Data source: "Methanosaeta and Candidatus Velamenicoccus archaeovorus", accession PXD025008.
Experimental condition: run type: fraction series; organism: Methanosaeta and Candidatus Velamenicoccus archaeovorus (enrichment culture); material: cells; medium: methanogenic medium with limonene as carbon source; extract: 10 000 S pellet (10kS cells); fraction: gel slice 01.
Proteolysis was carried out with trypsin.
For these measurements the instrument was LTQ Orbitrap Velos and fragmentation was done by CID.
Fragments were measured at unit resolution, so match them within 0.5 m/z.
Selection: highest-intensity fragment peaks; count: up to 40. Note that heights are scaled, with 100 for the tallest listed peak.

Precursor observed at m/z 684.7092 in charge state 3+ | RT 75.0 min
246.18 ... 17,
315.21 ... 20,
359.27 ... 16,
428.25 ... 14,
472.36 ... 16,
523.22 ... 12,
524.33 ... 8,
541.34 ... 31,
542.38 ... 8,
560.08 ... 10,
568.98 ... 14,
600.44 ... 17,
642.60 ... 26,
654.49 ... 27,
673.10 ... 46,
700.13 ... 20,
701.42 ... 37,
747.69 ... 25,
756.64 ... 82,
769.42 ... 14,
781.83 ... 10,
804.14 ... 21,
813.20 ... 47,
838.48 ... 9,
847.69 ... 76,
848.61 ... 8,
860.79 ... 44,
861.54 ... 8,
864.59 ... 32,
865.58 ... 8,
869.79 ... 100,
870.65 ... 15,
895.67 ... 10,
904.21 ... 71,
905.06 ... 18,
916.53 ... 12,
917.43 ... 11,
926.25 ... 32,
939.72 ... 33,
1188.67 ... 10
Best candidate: NSILILDFGSQYTQLIAR
Estimated confidence: near certain, 99%
Calculated mass: 2051.1051 Da; Precursor error: +0.3 ppm; Share of listed intensity explained: 80%; Precursor neutral mass: 2051.106 Da
Fragment ions:
m/z 246.18: y2
m/z 359.27: y3
m/z 472.36: y4
m/z 600.44: y5
m/z 701.42: y6
m/z 864.59: y7
m/z 568.98: y10++
m/z 642.60: y11++
m/z 700.13: y12++
m/z 756.64: y13++
m/z 813.20: y14++
m/z 869.79: y15++
m/z 926.25: y16++
m/z 315.21: b3
m/z 428.25: b4
m/z 541.34: b5
m/z 654.49: b6
m/z 769.42: b7
m/z 916.53: b8
m/z 1188.67: b11
m/z 847.69: b15++
m/z 904.21: b16++
m/z 939.72: b17++
m/z 560.08: y10-H2O++
m/z 804.14: y14-H2O++
m/z 781.83: b14-H2O++
m/z 838.48: b15-H2O++
m/z 542.38: b5 isotope
m/z 865.58: y7 isotope